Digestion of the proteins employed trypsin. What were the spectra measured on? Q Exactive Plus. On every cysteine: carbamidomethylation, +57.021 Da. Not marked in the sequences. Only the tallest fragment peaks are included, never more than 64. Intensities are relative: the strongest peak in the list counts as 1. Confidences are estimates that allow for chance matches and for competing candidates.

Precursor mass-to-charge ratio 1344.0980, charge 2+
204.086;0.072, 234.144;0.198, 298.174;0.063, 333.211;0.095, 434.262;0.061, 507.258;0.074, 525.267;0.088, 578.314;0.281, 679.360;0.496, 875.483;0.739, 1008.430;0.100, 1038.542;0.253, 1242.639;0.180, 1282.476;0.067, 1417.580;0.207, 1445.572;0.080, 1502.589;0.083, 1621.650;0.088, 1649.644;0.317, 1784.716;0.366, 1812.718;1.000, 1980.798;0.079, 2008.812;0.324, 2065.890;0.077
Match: SDDEIRYECNYGFYPVTGSTVSK, secure
Mods: only the fixed ones
Formula: C117H171N29O42S
Monoisotopic mass: 2686.1857 Da
Precursor error: -1.6 ppm
Bonds covered: 11 of 22
Neutral mass: 2686.181 Da
Order not fixed by the main ion series: S1-E8, C9-N10, P15-V16, G18-S19, S22-K23
Marked peaks:
234.144,y2
298.174,internal PVT
333.211,y3
434.262,y4
507.258,internal FYPV
578.314,y6
679.360,y7
875.483,y9
1008.430,b8
1038.542,y10
1242.639,y12
1282.476,b10
1445.572,b11
1502.589,b12
1621.650,a13
1649.644,b13
1784.716,a14
1812.718,b14
2008.812,b16